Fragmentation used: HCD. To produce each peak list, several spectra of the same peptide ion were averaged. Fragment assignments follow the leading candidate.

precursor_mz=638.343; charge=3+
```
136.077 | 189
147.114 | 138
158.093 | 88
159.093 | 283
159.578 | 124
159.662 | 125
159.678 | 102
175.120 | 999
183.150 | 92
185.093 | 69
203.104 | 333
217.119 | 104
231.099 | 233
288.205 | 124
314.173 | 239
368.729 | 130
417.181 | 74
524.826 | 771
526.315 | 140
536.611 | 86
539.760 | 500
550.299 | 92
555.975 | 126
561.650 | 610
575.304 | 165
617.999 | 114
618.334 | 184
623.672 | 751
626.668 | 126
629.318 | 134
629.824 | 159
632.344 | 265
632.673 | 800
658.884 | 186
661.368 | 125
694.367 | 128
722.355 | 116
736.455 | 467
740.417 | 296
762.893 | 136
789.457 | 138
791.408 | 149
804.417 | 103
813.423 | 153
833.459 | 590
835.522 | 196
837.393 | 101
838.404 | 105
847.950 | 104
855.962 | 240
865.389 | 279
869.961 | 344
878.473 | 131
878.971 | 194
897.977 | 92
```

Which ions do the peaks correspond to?
136.077  Y immonium
158.093  y1-NH3
159.093  W immonium
175.120  y1
203.104  a2
231.099  b2
288.205  y2
368.729  y6++
417.181  b3
524.826  y9++
526.315  y4
539.760  b8++
561.650  y13+++
632.344  precursor-H2O+++
632.673  precursor-NH3+++
658.884  y11-NH3++
694.367  b11++
736.455  y6
740.417  y12-NH3++
762.893  b12++
804.417  b13-H2O++
813.423  b13++
833.459  y13-NH3++
835.522  y7
837.393  a6
838.404  a6 iso1
865.389  b6
869.961  b14++
897.977  y14-NH3++

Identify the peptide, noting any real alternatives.
TEWYREGRVPLHTLR (99%)